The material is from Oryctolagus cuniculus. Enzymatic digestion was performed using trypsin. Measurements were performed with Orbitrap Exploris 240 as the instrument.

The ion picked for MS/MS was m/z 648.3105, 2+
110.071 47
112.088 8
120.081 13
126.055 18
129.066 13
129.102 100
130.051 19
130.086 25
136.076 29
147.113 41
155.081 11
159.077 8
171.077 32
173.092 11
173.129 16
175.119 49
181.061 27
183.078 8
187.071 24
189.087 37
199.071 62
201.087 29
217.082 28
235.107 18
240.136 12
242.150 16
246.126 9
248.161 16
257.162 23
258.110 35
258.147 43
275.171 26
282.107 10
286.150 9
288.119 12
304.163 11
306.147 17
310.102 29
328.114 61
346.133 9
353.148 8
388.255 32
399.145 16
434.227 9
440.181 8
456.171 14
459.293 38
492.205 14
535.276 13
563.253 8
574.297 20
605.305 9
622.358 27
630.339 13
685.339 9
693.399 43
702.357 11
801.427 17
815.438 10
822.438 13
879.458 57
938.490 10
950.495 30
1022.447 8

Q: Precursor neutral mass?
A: 1294.606 Da, the result of (m/z minus 1.00728) times 2.

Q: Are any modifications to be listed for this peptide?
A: None.

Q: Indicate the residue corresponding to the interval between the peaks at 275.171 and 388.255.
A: The interval measures 113.084 and matches leucine or isoleucine (L/I), residue mass 113.084.

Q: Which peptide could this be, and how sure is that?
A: ESEAGEAYALQK (confidence 99%)

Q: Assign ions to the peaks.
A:
m/z 147.11: y(1)
m/z 275.17: y(2)
m/z 388.26: y(3)
m/z 459.29: y(4)
m/z 622.36: y(5)
m/z 693.40: y(6)
m/z 822.44: y(7)
m/z 879.46: y(8)
m/z 950.50: y(9)
m/z 217.08: b(2)
m/z 129.10: y(1)-H2O
m/z 130.09: y(1)-NH3
m/z 257.16: y(2)-H2O
m/z 258.15: y(2)-NH3
m/z 199.07: b(2)-H2O
m/z 328.11: b(3)-H2O
m/z 456.17: b(5)-H2O
m/z 189.09: a(2)
m/z 129.07: int. AG
m/z 159.08: int. GE-CO
m/z 173.09: int. EA-CO
m/z 183.08: int. EA-H2O
m/z 187.07: int. GE
m/z 201.09: int. EA
m/z 235.11: int. AY
m/z 242.15: int. LQ
m/z 258.11: int. EAG
m/z 288.12: int. SEA
m/z 306.15: int. AYA
m/z 136.08: imm(Y)